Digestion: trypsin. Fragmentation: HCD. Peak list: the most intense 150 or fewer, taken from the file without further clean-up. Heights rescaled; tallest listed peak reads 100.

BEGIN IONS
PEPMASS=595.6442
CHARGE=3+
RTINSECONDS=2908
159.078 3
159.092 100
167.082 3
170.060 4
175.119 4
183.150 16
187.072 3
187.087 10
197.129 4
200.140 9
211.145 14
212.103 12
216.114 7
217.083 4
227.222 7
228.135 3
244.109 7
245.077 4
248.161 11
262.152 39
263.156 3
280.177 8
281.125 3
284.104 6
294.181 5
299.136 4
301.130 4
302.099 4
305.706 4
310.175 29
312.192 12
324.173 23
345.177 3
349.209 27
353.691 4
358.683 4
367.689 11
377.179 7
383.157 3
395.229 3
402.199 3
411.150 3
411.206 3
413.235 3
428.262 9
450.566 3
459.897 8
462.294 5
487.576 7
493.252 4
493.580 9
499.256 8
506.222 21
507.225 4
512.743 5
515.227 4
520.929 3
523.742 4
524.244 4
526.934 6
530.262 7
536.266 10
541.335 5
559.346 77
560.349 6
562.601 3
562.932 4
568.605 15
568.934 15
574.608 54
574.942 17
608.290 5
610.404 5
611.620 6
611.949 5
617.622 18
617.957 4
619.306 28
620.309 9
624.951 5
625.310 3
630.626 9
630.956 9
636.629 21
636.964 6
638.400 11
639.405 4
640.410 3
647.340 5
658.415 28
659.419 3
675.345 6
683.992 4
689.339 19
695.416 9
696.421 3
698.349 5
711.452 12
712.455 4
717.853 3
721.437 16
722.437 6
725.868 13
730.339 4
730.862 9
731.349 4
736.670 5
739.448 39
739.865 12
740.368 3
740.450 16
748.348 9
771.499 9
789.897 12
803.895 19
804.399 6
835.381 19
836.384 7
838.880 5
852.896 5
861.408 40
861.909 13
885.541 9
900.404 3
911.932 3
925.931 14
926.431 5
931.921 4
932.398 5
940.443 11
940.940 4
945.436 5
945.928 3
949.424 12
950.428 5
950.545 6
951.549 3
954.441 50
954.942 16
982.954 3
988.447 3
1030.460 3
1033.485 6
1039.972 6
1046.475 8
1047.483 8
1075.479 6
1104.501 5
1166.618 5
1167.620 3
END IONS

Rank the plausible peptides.
ASLRPLTPNSEIEDSR
P(correct): 99%
Lower-ranked matches: n/a

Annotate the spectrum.
739.45  b7
262.15  y2
619.31  y5
506.22  y4
835.38  y7
740.45  b7+i
721.44  b7-H2O
312.19  int(PLT)
711.45  a7
949.42  y8
638.40  b6
748.35  y6
428.26  b4
620.31  y5+i
1046.48  y9
1047.48  y9+i
836.38  y7+i
377.18  y3
722.44  b7-H2O+i
950.55  b9
294.18  int(PLT-H2O)
932.40  y8-NH3
610.40  a6
950.43  y8+i
1166.62  b11
524.24  y9²⁺+i
712.46  a7+i
730.34  y6-H2O
507.23  y4+i
639.41  b6+i
175.12  y1
523.74  y9²⁺
515.23  y9-NH3²⁺
299.14  int(PNS)
1167.62  b11+i
951.55  b9+i
263.16  y2+i
281.13  int(PNS-H2O)
640.41  b6+2i
159.08  b2

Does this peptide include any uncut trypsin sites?
No site was missed.

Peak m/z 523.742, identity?
That's y9²⁺ at m/z 523.742, in other words the last 9 residues (PNSEIEDSR), charge 2+.